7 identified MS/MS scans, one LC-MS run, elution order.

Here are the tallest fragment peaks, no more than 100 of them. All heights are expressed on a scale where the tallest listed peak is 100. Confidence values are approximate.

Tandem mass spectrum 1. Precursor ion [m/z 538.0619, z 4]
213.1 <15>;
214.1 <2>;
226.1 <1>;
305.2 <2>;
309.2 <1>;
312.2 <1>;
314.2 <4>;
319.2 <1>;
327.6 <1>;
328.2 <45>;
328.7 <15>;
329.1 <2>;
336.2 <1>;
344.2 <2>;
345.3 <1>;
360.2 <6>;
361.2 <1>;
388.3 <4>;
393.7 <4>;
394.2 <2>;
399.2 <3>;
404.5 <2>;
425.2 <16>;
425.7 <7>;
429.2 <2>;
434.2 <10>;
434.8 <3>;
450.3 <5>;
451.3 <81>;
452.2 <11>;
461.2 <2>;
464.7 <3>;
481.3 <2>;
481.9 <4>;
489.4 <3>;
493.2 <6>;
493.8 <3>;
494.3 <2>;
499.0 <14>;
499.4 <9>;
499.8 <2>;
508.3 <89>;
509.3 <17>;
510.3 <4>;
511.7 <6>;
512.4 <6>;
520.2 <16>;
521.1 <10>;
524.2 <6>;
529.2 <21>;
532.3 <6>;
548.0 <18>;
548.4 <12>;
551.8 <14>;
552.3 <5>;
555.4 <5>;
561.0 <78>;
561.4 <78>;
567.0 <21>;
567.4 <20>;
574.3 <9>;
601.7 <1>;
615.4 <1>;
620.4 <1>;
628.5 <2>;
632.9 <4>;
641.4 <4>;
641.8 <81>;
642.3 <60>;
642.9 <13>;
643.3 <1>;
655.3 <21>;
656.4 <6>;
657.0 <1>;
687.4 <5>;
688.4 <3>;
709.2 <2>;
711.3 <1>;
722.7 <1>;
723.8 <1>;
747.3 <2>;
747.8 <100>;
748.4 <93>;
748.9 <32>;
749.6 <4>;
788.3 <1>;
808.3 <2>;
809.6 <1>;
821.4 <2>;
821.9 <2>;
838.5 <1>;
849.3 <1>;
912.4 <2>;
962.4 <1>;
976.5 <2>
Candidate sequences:
* (tmtpro)-IGVIVAHSSNPDFGK(tmtpro) - highly likely
Chemical formula: C85[13C]14H159N21[15N]4O27
Calculated mass: 2148.2188 Da
Precursor mass error: -0.2 ppm
Protein's organism: Streptomyces formicae
Precursor neutral mass: 2148.218 Da
Peaks accounted for:
| m/z | ion |
|---|---|
| 451.3 | y1 |
| 508.3 | y2 |
| 655.3 | y3 |
| 328.2 | y3^2 |
| 574.3 | b3 |
| 687.4 | b4 |
| 641.8 | b10^2 |
| 747.8 | b12^2 |
| 434.2 | y5^2 or y1-NH3 |
| 452.2 | y1+i |
| 509.3 | y2+i |
| 656.4 | y3+i |
| 688.4 | b4+i |

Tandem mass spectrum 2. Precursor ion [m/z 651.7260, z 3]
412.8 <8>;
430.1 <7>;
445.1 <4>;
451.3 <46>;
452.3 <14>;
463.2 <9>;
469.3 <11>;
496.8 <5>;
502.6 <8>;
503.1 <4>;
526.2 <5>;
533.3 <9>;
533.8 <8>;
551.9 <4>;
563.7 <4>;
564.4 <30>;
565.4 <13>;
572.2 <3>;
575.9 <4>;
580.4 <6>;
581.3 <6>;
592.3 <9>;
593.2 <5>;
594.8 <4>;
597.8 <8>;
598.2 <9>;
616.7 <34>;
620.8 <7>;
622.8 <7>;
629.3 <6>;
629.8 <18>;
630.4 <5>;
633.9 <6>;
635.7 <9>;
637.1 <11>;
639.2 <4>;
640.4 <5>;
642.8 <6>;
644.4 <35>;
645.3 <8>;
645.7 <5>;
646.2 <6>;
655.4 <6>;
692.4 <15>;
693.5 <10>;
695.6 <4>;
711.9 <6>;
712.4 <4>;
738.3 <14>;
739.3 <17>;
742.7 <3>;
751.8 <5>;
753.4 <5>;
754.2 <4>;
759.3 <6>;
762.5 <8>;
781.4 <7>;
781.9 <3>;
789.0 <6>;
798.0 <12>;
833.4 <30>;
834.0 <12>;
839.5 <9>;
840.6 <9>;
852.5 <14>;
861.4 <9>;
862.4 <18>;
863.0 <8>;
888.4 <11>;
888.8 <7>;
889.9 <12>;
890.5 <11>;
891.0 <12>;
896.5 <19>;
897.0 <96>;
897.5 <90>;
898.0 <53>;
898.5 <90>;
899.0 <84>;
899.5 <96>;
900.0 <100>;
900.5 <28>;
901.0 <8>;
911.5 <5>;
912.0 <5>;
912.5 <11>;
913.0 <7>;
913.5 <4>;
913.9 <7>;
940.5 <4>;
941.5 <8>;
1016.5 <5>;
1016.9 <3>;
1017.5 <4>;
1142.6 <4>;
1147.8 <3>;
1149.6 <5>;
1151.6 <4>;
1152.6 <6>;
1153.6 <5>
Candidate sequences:
* (tmtpro)-SK(tmtpro)LQEDLTAAIR - highly likely
Chemical formula: C73[13C]14H151N19[15N]4O26
Calculated mass: 1952.1552 Da
Precursor mass error: +0.5 ppm
Protein's organism: Streptomyces formicae
Precursor neutral mass: 1952.156 Da
Peaks accounted for:
| m/z | ion |
|---|---|
| 644.4 | y6 |
| 888.4 | y8 |
| 1016.5 | y9 |
| 412.8 | b2^2 |
| 469.3 | b3^2 |
| 533.3 | b4^2 |
| 598.2 | b5^2 |
| 762.5 | b8^2 |
| 798.0 | b9^2 |
| 833.4 | b10^2 |
| 889.9 | b11^2 |
| 645.3 | y6+i |

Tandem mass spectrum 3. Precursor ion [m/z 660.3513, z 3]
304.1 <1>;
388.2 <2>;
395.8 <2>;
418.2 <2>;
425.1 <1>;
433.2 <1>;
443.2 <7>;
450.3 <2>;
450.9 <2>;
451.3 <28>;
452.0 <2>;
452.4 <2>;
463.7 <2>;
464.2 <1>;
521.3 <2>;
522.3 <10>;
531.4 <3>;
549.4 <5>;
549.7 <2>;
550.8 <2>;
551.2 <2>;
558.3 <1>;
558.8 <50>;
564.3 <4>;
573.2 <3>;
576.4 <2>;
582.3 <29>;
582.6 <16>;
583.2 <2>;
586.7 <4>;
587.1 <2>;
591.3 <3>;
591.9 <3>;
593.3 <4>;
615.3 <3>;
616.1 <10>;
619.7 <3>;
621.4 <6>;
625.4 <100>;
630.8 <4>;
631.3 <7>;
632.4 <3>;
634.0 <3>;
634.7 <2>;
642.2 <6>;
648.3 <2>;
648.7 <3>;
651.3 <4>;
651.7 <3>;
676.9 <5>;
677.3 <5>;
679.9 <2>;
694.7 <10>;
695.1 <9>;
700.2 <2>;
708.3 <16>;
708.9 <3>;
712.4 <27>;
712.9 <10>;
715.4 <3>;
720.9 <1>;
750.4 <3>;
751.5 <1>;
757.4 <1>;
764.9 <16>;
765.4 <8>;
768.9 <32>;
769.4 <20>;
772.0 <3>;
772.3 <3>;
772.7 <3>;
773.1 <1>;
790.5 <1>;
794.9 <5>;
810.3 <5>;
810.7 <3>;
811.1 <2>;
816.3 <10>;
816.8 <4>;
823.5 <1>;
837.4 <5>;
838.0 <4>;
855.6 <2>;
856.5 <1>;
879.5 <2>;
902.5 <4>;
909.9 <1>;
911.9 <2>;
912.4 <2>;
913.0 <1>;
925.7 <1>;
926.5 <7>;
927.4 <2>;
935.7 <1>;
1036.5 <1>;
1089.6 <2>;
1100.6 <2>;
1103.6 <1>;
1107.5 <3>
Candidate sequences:
* (tmtpro)-RTVEVYEEILHAES - highly likely
Chemical formula: C81[13C]7H140N20[15N]2O29
Calculated mass: 1978.0332 Da
Precursor mass error: -0.6 ppm
Protein's organism: Streptomyces formicae
Precursor neutral mass: 1978.032 Da
Peaks accounted for:
| m/z | ion |
|---|---|
| 443.2 | y4 |
| 591.3 | b7^2 |
| 712.4 | b9^2 |
| 768.9 | b10^2 |
| 837.4 | b11^2 |
| 558.8 | b11^3 |
| 625.4 | b13^3 |
| 582.3 | b7-H2O^2 or b12^3 |

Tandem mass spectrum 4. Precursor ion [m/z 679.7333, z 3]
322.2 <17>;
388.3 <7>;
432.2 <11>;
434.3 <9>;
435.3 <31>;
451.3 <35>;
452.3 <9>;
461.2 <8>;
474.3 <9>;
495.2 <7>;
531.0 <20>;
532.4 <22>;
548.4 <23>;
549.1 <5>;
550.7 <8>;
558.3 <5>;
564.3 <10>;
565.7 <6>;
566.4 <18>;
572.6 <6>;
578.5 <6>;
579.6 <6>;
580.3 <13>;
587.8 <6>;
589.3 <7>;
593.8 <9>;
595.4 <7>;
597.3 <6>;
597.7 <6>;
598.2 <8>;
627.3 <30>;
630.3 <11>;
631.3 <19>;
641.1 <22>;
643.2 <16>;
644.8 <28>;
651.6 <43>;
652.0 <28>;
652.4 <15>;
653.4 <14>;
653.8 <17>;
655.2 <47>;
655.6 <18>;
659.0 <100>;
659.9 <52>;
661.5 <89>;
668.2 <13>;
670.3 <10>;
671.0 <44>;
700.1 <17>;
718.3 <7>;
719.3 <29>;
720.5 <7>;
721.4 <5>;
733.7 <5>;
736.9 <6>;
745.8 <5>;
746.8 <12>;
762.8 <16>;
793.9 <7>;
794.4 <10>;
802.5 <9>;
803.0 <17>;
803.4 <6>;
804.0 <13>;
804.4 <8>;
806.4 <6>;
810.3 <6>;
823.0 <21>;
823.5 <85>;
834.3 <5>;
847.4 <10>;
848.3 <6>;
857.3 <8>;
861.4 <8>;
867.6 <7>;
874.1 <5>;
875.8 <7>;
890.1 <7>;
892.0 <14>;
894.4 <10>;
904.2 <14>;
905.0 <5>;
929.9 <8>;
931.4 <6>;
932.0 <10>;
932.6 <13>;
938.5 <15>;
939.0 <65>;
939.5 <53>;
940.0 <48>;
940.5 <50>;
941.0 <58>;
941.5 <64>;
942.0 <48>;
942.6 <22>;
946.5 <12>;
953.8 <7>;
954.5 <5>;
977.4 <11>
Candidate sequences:
* (tmtpro)-ELGDEELLNK(tmtpro)LR - highly likely
Chemical formula: C77[13C]14H155N19[15N]4O28
Calculated mass: 2036.1763 Da
Precursor mass error: +0.9 ppm
Protein's organism: Streptomyces formicae
Precursor neutral mass: 2036.178 Da
Peaks accounted for:
| m/z | ion |
|---|---|
| 531.0 | y6^2 |
| 595.4 | y7^2 |
| 802.5 | y11^2 |
| 434.3 | b1 |
| 719.3 | b4 |
| 977.4 | b6 |
| 932.0 | b11^2 |

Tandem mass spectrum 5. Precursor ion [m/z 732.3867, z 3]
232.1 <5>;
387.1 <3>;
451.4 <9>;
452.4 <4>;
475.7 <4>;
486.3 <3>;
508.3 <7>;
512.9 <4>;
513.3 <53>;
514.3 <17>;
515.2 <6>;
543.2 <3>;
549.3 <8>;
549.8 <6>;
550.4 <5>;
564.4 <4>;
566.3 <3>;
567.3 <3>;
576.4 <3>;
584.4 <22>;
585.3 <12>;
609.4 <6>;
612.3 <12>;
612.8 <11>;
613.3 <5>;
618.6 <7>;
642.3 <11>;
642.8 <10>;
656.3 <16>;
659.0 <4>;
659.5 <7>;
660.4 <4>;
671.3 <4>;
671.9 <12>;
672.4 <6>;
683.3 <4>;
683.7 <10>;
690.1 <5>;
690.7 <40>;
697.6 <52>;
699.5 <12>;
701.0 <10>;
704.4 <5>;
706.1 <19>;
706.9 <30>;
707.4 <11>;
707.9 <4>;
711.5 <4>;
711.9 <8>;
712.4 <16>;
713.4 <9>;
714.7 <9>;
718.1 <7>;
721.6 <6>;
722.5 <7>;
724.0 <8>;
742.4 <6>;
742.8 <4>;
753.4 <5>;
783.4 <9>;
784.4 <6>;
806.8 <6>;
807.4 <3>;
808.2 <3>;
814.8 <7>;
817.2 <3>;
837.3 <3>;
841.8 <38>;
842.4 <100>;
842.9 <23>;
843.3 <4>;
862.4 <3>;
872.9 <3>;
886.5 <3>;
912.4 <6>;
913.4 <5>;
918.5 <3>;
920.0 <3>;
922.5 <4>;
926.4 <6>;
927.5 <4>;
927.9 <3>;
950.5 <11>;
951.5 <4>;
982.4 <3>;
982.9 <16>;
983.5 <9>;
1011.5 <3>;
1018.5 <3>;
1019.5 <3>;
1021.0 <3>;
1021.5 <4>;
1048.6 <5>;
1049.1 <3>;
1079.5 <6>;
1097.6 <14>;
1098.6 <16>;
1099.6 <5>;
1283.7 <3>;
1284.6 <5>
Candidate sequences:
* (tmtpro)-TGLSDTAFWEAQAPALGR - almost certain
Chemical formula: C92[13C]7H152N24[15N]2O30
Calculated mass: 2194.1343 Da
Precursor mass error: +1.8 ppm
Protein's organism: Streptomyces formicae
Precursor neutral mass: 2194.138 Da
Peaks accounted for:
| m/z | ion |
|---|---|
| 232.1 | y2 |
| 513.3 | y5 |
| 584.4 | y6 |
| 712.4 | y7 |
| 783.4 | y8 |
| 912.4 | y9 |
| 1098.6 | y10 |
| 659.0 | y12^2 |
| 576.4 | b3 |
| 950.5 | b7 |
| 1097.6 | b8 |
| 1283.7 | b9 |
| 642.3 | b9^2 |
| 706.9 | b10^2 |
| 742.4 | b11^2 |
| 842.4 | b13^2 |
| 982.9 | b16^2 |
| 566.3 | y6-H2O |
| 1079.5 | b8-H2O |
| 514.3 | y5+i |
| 713.4 | y7+i |
| 784.4 | y8+i |
| 951.5 | b7+i |
| 1099.6 | y10+i |

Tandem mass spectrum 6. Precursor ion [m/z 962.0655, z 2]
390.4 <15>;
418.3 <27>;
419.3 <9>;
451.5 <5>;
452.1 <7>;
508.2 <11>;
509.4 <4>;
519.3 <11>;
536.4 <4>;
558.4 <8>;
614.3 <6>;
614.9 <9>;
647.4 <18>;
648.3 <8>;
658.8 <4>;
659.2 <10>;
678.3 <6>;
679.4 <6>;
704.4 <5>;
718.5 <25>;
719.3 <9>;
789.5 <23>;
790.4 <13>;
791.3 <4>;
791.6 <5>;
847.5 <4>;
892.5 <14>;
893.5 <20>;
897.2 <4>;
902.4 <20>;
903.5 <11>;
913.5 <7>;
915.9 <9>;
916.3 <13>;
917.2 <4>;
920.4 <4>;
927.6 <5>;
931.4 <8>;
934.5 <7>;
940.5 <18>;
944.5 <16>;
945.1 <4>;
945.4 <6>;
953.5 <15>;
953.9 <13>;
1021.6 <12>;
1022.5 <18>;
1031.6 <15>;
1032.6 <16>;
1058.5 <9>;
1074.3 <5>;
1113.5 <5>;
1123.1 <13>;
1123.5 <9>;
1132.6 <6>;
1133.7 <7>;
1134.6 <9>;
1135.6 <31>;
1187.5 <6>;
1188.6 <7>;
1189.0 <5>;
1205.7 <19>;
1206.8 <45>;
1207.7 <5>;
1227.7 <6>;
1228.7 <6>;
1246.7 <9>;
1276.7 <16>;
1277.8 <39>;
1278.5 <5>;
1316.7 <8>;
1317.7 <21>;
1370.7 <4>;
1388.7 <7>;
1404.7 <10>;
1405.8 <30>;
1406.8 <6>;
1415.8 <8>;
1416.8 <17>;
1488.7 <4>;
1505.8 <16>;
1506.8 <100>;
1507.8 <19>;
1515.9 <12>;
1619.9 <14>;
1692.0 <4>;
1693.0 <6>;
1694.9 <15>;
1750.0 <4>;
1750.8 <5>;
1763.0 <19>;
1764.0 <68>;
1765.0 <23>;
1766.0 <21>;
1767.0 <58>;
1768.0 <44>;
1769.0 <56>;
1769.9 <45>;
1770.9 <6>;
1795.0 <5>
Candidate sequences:
* (tmtpro)-LTQAALETLAVVAYR - almost certain
Chemical formula: C81[13C]7H148N20[15N]2O25
Calculated mass: 1922.1162 Da
Precursor mass error: +0.2 ppm
Precursor neutral mass: 1922.116 Da
Peaks accounted for:
| m/z | ion |
|---|---|
| 508.2 | y4 |
| 678.3 | y6 |
| 892.5 | y8 |
| 1021.6 | y9 |
| 1134.6 | y10 |
| 1205.7 | y11 |
| 1276.7 | y12 |
| 1404.7 | y13 |
| 1505.8 | y14 |
| 418.3 | b1 |
| 519.3 | b2 |
| 647.4 | b3 |
| 718.5 | b4 |
| 789.5 | b5 |
| 1031.6 | b7 |
| 1132.6 | b8 |
| 1316.7 | b10 |
| 1415.8 | b11 |
| 1488.7 | y14-NH3 |
| 1227.7 | b9-H2O |
| 1228.7 | b9-NH3 |
| 390.4 | a1 |
| 419.3 | b1+i |
| 509.4 | y4+i |
| 648.3 | b3+i |
| 719.3 | b4+i |
| 790.4 | b5+i |

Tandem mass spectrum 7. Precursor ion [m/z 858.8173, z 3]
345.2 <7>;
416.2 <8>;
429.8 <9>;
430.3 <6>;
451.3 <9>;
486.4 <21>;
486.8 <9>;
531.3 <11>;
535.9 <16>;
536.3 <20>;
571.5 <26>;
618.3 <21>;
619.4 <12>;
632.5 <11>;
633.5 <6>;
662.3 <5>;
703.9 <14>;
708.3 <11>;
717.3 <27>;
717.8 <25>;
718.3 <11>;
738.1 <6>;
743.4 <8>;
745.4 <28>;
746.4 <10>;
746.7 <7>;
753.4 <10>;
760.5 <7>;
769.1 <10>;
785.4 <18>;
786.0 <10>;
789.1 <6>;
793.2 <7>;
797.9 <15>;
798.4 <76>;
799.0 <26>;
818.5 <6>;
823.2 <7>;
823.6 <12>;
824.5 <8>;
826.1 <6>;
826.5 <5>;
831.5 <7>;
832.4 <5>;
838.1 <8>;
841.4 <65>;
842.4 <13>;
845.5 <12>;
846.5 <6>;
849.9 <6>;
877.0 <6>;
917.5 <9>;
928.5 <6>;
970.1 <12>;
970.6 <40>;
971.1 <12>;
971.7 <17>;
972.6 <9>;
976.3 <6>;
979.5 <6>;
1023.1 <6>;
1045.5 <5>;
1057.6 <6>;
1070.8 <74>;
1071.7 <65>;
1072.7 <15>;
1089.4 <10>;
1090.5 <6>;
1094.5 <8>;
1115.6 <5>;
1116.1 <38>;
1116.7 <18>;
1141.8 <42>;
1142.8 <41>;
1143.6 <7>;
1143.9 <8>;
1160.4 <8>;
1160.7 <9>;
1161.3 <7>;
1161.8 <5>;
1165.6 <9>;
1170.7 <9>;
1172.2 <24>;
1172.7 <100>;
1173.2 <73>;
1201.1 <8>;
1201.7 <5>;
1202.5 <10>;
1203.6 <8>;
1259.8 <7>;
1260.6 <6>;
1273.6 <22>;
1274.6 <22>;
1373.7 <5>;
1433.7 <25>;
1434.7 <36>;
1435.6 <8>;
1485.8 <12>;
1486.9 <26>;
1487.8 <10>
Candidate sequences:
* (tmtpro)-VLDILLVAPELEM(ox)TVSDALGR - almost certain
Chemical formula: C108[13C]7H197N25[15N]2O36S
Calculated mass: 2573.4311 Da
Precursor mass error: -0.4 ppm
Protein's organism: Streptomyces formicae
Precursor neutral mass: 2573.430 Da
Peaks accounted for:
| m/z | ion |
|---|---|
| 345.2 | y3 |
| 416.2 | y4 |
| 531.3 | y5 |
| 618.3 | y6 |
| 818.5 | y8 |
| 1094.5 | y10 |
| 1433.7 | y13 |
| 717.8 | y13^2 |
| 753.4 | y14^2 |
| 632.5 | b3 |
| 745.4 | b4 |
| 1070.8 | b7 |
| 1141.8 | b8 |
| 1115.6 | b18^2 |
| 1172.2 | b19^2 |
| 849.9 | y16-H2O^2 |
| 970.1 | b15-H2O^2 |
| 633.5 | b3+i |
| 746.4 | b4+i |

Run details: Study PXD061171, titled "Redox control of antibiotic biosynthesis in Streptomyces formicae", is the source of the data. Material from Streptomyces formicae was analysed. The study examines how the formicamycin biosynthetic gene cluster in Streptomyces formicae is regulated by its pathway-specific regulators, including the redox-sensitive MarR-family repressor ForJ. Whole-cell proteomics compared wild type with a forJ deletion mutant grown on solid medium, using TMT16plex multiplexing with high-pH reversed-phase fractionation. The digest was prepared with trypsin. Precursors were fragmented using CID; instrument: Orbitrap Eclipse. Low-resolution MS/MS; allow 0.5 m/z on fragment masses.